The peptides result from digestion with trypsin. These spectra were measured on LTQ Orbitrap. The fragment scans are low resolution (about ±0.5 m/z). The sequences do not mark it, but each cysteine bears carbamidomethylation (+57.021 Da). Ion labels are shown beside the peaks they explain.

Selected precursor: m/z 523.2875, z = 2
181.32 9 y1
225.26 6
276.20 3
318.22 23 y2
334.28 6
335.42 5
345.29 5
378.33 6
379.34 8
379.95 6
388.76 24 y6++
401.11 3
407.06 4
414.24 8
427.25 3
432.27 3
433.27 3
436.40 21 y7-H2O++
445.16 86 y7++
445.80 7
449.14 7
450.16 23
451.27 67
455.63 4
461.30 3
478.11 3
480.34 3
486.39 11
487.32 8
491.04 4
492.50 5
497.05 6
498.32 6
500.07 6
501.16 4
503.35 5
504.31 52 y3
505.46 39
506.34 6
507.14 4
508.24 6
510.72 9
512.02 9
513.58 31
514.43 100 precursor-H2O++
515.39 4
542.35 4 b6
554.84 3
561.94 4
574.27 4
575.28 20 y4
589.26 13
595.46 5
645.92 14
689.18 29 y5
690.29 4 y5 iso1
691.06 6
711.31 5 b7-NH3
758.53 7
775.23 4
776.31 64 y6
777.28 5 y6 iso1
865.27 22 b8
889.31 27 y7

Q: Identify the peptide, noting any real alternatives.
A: GVLSNAWHR[Label:13C(6)]
Est. probability: 99%